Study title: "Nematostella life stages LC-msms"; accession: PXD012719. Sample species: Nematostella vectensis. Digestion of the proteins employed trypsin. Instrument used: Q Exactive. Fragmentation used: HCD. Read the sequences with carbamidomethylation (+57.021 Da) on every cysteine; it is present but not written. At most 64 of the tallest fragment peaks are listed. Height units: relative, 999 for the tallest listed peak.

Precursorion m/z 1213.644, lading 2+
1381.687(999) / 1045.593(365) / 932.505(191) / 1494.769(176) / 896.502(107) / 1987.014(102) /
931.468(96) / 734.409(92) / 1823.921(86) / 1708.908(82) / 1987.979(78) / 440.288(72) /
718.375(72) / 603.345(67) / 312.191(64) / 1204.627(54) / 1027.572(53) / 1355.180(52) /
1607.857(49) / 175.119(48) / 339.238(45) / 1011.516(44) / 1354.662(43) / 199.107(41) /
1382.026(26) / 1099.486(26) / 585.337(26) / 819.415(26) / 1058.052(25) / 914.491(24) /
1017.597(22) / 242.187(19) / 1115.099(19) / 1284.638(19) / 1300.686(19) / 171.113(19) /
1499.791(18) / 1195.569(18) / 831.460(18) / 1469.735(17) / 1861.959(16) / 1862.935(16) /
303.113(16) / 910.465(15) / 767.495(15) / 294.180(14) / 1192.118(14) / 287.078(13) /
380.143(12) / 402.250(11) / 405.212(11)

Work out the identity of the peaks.
y12 1381.687; b9 1045.593; b8 932.505; y13 1494.769; y8 896.502; y17 1987.014; y16 1823.921; y15 1708.908; b4 440.288; b6 718.375; b5 603.345; b3 312.191; precursor-H2O++ 1204.627; b9-H2O 1027.572; y14 1607.857; y1 175.119; internal-PIK 339.238; y9 1011.516; b2 199.107; b5-H2O 585.337; b7 819.415; y18++ 1058.052; b8-H2O 914.491; a9 1017.597; internal-IK 242.187; y11 1284.638; a2 171.113; b3-H2O 294.180; internal-YDT 380.143

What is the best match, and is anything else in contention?
TPIKYDTLIPSWDAGALFYVR - secure, 99%

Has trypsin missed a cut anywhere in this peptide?
1 skipped, after K4.

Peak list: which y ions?
y1, y8, y9, y11, y12, y13, y14, y15, y16, y17 and y18.

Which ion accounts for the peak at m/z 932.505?
The ion b8 gives the peak at m/z 932.505; it corresponds to the first 8 residues (TPIKYDTL), charge 1+.